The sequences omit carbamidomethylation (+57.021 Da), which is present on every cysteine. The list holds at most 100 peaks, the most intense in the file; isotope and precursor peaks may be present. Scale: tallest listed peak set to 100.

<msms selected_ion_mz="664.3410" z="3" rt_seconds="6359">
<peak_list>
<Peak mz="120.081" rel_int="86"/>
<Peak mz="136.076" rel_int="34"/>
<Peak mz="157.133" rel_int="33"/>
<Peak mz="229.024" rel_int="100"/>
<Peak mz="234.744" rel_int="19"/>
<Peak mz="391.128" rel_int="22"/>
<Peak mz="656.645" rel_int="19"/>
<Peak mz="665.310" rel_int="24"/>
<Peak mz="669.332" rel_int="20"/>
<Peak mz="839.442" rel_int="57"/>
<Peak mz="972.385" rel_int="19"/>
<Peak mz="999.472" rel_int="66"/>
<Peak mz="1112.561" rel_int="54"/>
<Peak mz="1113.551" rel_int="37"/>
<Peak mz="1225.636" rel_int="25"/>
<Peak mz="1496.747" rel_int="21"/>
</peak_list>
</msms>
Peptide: ALFYAAEILCGLEDLHR
Conf.: 90%
Molecular formula: C90H139N23O26S
Backbone bonds with an ion: 6 of 16
Precursor neutral mass: 1990.001 Da
Residues whose order the peaks leave open: A1-Y4, A5-E7, G11-L12, E13-R17
Peak assignments: [(120.08, "Imm-F"), (136.08, "Imm-Y"), (157.13, "a2"), (669.33, "y5"), (839.44, "y7"), (999.47, "y8"), (1112.56, "y9"), (1225.64, "y10"), (1496.75, "y13")]

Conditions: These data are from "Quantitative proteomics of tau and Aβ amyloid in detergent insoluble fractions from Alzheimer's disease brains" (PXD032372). Sample origin: Homo sapiens. Experimental condition: material: frontal cortex; clinical group: Alzheimer's disease. Digested with trypsin. Instrument: Orbitrap Eclipse; fragmentation: HCD.